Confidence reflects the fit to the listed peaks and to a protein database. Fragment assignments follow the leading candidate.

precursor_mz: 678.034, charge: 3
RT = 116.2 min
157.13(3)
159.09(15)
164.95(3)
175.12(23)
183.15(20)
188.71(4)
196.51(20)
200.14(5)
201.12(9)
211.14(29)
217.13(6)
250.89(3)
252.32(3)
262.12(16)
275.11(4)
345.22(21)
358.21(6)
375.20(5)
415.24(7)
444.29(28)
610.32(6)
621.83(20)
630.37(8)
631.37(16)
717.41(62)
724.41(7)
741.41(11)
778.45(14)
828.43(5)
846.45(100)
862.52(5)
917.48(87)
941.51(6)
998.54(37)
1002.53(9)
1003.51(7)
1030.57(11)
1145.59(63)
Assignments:
a(2)	157.13
immonium W	159.09
y(1)	175.12
int SL	201.12
int FN	262.12
y(3)	345.22
int LFN	375.20
y(4)	444.29
b(6)-H2O	610.32
y(5)	630.37
y(6)	717.41
b(7)	741.41
y(7)	846.45
y(8)	917.48
b(9)	1002.53
y(9)	1030.57
Best match: LAQDSLLFNLAESWVGLR (secure, 99%)
Theoretical neutral mass: 2031.0789 Da
Intensity explained: 59%
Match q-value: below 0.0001
Organism: Sordaria macrospora
Residues the ladder does not order: L1-L7, F8-N9, G16-L17

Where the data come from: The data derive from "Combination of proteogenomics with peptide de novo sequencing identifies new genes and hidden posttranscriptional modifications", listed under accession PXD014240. Sample source (organism): Sordaria macrospora. Sample details: strain: R19027 (wild type); genotype: wild type; genome: PRJNA391581; material: mycelium; time: 7 days; medium: BMM liquid medium; method: trypsin digestion, pH 8. Digestion was done with trypsin.